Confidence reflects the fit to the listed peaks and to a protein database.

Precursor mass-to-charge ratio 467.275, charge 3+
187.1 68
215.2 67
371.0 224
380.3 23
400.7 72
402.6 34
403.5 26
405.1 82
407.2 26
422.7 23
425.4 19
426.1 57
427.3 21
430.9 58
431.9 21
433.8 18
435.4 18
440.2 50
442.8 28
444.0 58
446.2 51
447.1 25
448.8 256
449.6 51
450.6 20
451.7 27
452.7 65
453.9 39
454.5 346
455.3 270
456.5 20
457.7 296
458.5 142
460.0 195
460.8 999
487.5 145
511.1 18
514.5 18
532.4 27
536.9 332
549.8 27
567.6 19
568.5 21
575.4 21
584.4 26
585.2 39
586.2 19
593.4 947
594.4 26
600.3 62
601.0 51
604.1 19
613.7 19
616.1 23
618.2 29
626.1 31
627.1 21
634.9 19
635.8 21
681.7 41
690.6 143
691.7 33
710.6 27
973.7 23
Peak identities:
y9 973.7
y10^2+ +V 536.9
y11^2+ +I 593.4
b2 +DV 215.2
b9^2+ 457.7
a2 187.1
y4 or y9^2+ 487.5
Assignment: DVIVGAATWALRK
P(correct): 0.95
Competing matches: n/a
Calculated monoisotopic mass: 1398.7983 Da
Matched intensity: 31%
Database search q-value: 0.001
Measured neutral mass: 1398.803 Da
Residues whose order the peaks leave open: D1-V2, G5-W9, A10-K13

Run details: The study covers Bathymodiolus thermophilus and Bathymodiolus azoricus. Experimental condition: material: gill tissue. The digestion used trypsin. Fragment masses are of low resolution, good to about 0.5 m/z.